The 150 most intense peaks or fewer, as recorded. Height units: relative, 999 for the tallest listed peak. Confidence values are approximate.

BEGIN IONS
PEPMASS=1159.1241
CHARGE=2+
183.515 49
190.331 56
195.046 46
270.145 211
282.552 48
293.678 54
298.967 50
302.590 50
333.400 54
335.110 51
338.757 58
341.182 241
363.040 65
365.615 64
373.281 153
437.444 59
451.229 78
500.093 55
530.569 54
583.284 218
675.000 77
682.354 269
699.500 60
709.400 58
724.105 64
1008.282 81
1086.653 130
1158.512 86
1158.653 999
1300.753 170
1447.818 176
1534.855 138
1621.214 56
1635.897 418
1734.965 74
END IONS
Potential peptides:
1) [+27.9949]-QLAQNVTSFDVTNSQLAVLLK (prob. 40%)
Precursor neutral mass: 2316.234 Da
Annotation:
mz,ion
270.145,b2
341.182,b3
373.281,y3
451.229,b4-H2O
583.284,b5
682.354,b6
1086.653,y10
1300.753,y12
1447.818,y13
1534.855,y14
1635.897,y15
1734.965,y16

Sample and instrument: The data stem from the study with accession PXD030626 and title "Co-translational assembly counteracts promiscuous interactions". Taxon: Saccharomyces cerevisiae. Sample details: material: affinity pull-down eluate. Digest: trypsin. Analysis was carried out on Orbitrap Fusion Lumos. Fragment m/z values are singly charged equivalents where a charge could be assigned, and as recorded otherwise.